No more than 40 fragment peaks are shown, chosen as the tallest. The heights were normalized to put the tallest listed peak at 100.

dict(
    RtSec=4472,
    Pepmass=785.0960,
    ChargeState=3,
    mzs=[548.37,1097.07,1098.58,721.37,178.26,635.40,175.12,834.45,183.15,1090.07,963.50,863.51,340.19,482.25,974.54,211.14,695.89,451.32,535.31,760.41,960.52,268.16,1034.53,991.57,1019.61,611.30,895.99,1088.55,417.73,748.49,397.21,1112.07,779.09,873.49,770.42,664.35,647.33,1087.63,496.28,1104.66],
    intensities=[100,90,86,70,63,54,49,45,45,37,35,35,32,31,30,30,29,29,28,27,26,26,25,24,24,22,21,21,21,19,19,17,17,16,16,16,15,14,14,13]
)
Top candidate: (tmtpro)-EETGIEASQLTIIEGFRR
Confidence: confident
Other contenders: none found
Mods: a TMTpro tag on the N-terminus
Monoisotopic mass: 2352.2610 Da
Mass error: +2.2 ppm
Intensity explained: 43%
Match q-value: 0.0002
Fragment assignments:
| m/z | ion |
|---|---|
| 175.12 | y1 |
| 535.31 | y4 |
| 268.16 | y4^2+ |
| 991.57 | y8 |
| 496.28 | y8^2+ |
| 1104.66 | y9 |
| 695.89 | y12^2+ |
| 760.41 | y13^2+ |
| 895.99 | y16^2+ |
| 960.52 | y17^2+ |
| 664.35 | b3 |
| 721.37 | b4 |
| 834.45 | b5 |
| 963.50 | b6 |
| 1034.53 | b7 |
| 1090.07 | b17^2+ |
| 647.33 | y5-NH3 |
| 873.49 | y7-NH3 |
| 974.54 | y8-NH3 |
| 1087.63 | y9-NH3 |
| 779.09 | parent-H2O^3+ |

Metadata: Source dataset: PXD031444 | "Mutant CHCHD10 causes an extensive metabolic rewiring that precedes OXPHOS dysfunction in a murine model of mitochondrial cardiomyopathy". The sample was sourced from Mus musculus. Conditions of this sample: material: heart. The protease used was trypsin. The instrument in this experiment was Orbitrap Fusion Lumos; ions were fragmented by HCD.